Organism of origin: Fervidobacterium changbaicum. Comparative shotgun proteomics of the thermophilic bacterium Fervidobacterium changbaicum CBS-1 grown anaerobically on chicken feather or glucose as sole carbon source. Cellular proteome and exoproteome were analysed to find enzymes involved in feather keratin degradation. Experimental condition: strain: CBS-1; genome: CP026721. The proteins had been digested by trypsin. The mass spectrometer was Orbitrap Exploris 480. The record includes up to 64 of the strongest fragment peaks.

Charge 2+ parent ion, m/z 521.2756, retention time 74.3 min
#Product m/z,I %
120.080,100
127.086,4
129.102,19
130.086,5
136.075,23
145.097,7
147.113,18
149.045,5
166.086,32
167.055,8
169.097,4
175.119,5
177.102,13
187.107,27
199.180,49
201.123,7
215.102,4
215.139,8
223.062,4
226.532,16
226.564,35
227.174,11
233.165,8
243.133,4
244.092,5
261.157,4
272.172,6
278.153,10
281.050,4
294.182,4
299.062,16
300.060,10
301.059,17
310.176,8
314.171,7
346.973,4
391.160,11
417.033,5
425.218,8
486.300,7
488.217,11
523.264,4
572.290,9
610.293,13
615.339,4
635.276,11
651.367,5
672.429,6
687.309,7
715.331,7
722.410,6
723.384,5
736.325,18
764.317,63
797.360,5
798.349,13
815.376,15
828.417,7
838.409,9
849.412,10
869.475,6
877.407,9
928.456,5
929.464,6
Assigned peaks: imm(F) 120.080, y1-H2O 129.102, y1-NH3 130.086, y1 147.113, a2 199.180, b2 227.174, y2 278.153, internal QDF 391.160, y3 425.218, y4 572.290, y5 687.309, y6-H2O 797.360, y6-NH3 798.349, y6 815.376, y7 928.456
Putative IDs:
1. IIQDFFMK (99%)
PTMs: none
Calculated monoisotopic mass: 1040.5365 Da
Precursor mass error: +0.2 ppm
Intensity explained: 36%
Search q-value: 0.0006
Protein's organism: Fervidobacterium changbaicum
Stretches of unproven order: none